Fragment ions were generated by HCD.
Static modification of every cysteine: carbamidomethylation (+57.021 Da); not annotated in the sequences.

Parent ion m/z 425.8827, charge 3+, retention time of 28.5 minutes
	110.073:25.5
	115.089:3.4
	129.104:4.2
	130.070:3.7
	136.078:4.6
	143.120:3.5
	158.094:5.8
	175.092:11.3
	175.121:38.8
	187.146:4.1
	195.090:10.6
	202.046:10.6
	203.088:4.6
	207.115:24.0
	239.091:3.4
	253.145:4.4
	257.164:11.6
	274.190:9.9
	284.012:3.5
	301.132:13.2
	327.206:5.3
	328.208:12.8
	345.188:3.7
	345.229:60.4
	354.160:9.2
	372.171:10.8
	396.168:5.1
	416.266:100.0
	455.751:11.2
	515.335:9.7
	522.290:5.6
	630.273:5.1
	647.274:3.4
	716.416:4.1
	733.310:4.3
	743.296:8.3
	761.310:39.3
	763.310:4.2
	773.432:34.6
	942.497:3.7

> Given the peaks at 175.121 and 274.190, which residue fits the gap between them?
The two peaks differ by 99.069; this matches valine (V), residue mass 99.068.

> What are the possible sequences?
MAYHGSNVAAVR, 99%

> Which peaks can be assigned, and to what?
175.121 y1, 274.190 y2, 345.229 y3, 416.266 y4, 515.335 y5, 716.416 y7, 773.432 y8, 455.751 y9^2, 203.088 b2, 647.274 b6, 761.310 b7, 158.094 y1-17, 257.164 y2-17, 743.296 b7-18, 175.092 a2, 195.090 internal HG, 301.132 internal YH, 372.171 internal AYH, 396.168 internal HGSN, 110.073 Imm-H, 136.078 Imm-Y

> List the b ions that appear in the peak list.
b2, b6 and b7.